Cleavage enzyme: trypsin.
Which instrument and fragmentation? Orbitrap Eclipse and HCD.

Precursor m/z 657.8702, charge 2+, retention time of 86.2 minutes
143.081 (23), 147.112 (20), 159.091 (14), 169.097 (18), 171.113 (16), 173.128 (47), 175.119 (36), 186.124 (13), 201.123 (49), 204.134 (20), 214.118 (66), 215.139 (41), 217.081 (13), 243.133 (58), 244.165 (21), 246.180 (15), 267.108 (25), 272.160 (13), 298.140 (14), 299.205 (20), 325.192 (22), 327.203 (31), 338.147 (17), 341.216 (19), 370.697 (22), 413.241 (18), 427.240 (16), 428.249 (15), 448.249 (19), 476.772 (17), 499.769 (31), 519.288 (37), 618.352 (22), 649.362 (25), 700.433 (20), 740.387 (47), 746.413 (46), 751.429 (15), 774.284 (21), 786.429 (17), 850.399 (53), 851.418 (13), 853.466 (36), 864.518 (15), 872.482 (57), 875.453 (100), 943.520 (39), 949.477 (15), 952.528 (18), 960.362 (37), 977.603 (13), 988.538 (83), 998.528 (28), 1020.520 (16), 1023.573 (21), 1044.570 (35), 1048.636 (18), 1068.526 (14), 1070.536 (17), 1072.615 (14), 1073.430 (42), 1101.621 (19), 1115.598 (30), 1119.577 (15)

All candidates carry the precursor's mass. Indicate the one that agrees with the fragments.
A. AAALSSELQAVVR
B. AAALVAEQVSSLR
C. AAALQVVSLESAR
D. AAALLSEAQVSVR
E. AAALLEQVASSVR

Option: E; peptide: AAALLEQVASSVR. Match counts for b and y ions: 6 for A, 7 for B, 6 for C, 7 for D and 11 for E.

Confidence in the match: secure
Peaks accounted for: {"b2": 143.081, "y1": 175.119, "a3": 186.124, "b3": 214.118, "a4": 299.205, "b4": 327.203, "y4": 448.249, "y5": 519.288, "y6": 618.352, "precursor-NH3++": 649.362, "y7": 746.413, "y8": 875.453, "y9": 988.538, "y10": 1101.621}
Probable second peptide in the scan: VRPLNC(cam)IVAVSQNM(ox)GIGK/3 at m/z 658.02, with y1 147.112, y2 204.134, b6 740.387, b7 853.466, y9 949.477, b9 1023.573, y11 1119.577